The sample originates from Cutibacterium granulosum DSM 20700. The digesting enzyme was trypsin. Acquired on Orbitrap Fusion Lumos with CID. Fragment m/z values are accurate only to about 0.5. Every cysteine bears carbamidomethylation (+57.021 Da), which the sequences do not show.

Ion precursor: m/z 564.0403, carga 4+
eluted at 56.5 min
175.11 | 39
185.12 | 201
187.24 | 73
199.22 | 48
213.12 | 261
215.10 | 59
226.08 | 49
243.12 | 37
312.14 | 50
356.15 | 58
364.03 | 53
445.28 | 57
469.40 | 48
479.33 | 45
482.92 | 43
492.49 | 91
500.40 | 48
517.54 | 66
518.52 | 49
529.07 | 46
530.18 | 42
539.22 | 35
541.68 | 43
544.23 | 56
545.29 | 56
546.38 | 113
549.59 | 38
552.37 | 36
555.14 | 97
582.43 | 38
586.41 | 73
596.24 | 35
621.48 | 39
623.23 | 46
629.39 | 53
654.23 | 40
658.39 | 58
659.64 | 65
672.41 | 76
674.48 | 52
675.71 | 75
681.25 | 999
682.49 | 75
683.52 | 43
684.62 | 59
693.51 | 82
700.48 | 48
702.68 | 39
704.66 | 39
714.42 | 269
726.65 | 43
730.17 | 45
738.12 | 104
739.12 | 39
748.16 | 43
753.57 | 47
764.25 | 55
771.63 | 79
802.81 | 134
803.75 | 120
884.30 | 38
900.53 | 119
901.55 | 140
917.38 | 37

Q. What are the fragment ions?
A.
900.53 y7
586.41 y10(2+)
693.51 y12(2+)
681.25 y18(3+)
714.42 y19(3+)
213.12 b2
185.12 a2

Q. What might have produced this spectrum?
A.
* IVDM(ox)NHAAVDASLEHLFQVK	99%

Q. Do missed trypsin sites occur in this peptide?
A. No missed cleavages.